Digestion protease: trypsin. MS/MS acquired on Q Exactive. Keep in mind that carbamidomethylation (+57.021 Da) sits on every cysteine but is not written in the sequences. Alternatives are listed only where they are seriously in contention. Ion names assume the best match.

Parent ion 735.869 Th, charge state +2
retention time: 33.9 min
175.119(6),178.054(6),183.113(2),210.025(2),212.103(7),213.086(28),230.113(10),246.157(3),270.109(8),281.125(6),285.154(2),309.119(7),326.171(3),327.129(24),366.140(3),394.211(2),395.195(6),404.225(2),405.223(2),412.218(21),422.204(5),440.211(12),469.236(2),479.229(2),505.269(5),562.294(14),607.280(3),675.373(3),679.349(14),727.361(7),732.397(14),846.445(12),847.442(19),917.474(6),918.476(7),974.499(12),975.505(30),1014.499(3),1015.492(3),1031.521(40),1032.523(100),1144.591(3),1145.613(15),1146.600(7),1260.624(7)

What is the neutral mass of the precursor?
Subtract 1.00728 from the m/z and multiply the result by 2: 1469.723 Da.

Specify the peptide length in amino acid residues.
Number of residues: 17.

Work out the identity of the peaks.
175.119 = y1 | 246.157 = y2 | 404.225 = y4 | 505.269 = y5 | 562.294 = y6 | 675.373 = y7 | 732.397 = y8 | 846.445 = y9 | 917.474 = y10 | 974.499 = y11 | 1031.521 = y12 | 1144.591 = y13 | 212.103 = b3 | 327.129 = b4 | 440.211 = b5 | 1014.499 = y12-17 | 309.119 = b4-18 | 422.204 = b5-18 | 479.229 = b6-18 | 607.280 = b8-18 | 412.218 = a5 | 727.361 = precursor-17^2+ | 230.113 = SAA internal | 270.109 = GPD internal | 285.154 = NGL internal | 326.171 = PDL internal

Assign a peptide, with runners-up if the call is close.
  GGPDLGGANGLGTSAAR (99%)